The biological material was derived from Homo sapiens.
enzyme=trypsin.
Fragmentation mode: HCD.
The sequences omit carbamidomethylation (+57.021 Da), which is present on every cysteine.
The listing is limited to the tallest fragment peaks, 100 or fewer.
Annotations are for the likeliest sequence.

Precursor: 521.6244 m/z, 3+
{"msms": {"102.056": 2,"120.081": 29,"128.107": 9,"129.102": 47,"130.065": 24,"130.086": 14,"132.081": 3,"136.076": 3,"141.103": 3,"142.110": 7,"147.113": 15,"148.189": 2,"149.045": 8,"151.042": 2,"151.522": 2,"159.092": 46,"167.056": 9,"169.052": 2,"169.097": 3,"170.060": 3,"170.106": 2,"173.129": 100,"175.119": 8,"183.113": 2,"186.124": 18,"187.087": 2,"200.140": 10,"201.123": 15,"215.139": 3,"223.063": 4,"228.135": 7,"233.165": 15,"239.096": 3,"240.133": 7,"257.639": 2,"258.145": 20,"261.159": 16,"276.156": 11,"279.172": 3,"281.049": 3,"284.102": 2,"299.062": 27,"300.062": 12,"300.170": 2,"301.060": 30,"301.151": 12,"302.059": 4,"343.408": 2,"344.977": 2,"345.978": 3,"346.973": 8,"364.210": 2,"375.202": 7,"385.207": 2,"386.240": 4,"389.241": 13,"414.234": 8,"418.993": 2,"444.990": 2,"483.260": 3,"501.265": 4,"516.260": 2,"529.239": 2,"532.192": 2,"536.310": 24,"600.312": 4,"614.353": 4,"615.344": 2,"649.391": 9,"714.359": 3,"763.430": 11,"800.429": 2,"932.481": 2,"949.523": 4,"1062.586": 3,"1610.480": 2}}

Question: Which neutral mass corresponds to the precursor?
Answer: Computed: 1561.851 Da. Method: (m/z − 1.00728) × 3.

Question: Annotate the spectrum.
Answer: 147.113: y1 | 276.156: y2 | 389.241: y3 | 536.310: y4 | 649.391: y5 | 763.430: y6 | 949.523: y7 | 1062.586: y8 | 201.123: b2 | 258.145: b3 | 386.240: b4 | 501.265: b5 | 614.353: b6 | 800.429: b7 | 129.102: y1-H2O | 130.086: y1-NH3 | 932.481: y7-NH3 | 183.113: b2-H2O | 240.133: b3-H2O | 483.260: b5-H2O | 173.129: a2 | 186.124: int. GK | 200.140: int. NI-CO | 228.135: int. NI | 233.165: int. IF-CO | 261.159: int. IF | 300.170: int. IW | 301.151: int. GKD | 375.202: int. NIF | 414.234: int. LGKD | 529.239: int. DIWN | 102.056: immonium E | 120.081: immonium F | 159.092: immonium W

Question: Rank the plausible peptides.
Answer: SLGKDIWNIFLEK
Probability correct: 0.99

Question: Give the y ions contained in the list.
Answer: y1, y2, y3, y4, y5, y6, y7 and y8.

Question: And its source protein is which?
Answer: Rho guanine nucleotide exchange factor 11 (ARHGEF11, O15085), residues 359 to 371.

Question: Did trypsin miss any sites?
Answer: The enzyme failed to cut after K4, giving a count of 1.

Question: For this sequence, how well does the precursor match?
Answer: The calculated value is m/z 521.6241, and the resulting error is +0.6 ppm.